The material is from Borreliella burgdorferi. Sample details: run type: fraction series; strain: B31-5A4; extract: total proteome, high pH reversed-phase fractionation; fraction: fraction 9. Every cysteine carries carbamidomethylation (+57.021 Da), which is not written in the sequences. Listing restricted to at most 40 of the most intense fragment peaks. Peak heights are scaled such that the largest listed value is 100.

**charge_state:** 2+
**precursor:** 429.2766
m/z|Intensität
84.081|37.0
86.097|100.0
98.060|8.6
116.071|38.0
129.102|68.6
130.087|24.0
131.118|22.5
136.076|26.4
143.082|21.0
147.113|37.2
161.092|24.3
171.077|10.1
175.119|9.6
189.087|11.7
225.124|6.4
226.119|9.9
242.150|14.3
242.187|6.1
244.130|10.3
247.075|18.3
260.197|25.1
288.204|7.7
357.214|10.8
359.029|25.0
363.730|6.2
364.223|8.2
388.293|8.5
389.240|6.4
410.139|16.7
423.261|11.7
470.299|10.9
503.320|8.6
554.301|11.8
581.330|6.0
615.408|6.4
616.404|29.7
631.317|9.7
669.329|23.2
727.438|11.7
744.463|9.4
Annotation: 147.113 is y1+, 260.197 is y2+, 616.404 is y5+, 744.463 is y6+, 242.150 is b2+, 129.102 is y1-H2O+, 130.087 is y1-NH3+, 242.187 is y2-H2O+, 470.299 is y4-H2O+, 727.438 is y6-NH3+, 364.223 is y6-NH3++, 225.124 is b2-NH3+, 581.330 is b5-NH3+, 357.214 is int. KN(+0.98)L, 84.081 is imm. K-NH3, 86.097 is imm. L/I
Possible peptides:
1. LQKN(+0.98)LLK	99%
Mods: deamidation on N4
Precursor mass error: +0.5 ppm
Cleavages seen: 4 of 6